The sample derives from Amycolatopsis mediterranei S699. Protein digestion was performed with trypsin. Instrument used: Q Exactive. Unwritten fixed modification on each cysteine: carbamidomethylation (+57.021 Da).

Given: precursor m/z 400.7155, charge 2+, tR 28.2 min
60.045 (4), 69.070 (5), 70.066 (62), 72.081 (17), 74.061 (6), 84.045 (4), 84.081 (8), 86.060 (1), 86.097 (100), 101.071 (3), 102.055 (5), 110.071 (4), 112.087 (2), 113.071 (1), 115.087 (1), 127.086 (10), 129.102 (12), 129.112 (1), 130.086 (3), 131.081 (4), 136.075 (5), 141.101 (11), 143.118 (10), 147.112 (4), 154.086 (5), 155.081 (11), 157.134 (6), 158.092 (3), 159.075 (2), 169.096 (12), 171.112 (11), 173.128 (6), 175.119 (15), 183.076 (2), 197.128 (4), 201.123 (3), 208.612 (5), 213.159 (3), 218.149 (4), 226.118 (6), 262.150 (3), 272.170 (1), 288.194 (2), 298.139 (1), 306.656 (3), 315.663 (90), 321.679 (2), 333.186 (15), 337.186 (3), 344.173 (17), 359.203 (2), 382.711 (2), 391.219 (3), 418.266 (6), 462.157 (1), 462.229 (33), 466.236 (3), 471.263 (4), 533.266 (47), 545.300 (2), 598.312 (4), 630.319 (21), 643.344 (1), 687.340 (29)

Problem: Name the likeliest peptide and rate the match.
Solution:
#1 IGPAEASR	99%

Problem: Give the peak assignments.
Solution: imm S at 60.045; imm P at 70.066; imm E-H2O at 84.045; imm L/I at 86.097; imm E at 102.055; imm R-NH3 at 112.087; int GP-CO at 127.086; imm R at 129.112; int AS-CO at 131.081; int PA-CO at 141.101; a2+ at 143.118; int GP at 155.081; y1-NH3+ at 158.092; int AS at 159.075; int PA at 169.096; b2+ at 171.112; y1+ at 175.119; int GPA at 226.118; y2+ at 262.150; int PAE at 298.139; y6-H2O++ at 306.656; y6++ at 315.663; y3+ at 333.186; y7++ at 344.173; y4+ at 462.229; y5+ at 533.266; y6+ at 630.319; y7+ at 687.340

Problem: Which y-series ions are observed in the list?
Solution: y1, y2, y3, y4, y5, y6 and y7.

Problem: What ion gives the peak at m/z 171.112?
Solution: m/z 171.112 is identified as b2+, representing the first 2 residues (IG), charge 1+.

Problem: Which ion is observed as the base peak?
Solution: What appears at m/z 86.097 is imm L/I, namely the immonium ion of leucine or isoleucine.

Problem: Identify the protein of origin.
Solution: Biotin-dependent 3-methylcrotonyl-coenzyme A carboxylase alpha1 subunit (RAM_40715, A0A9R0P5G7), residues 51 to 58.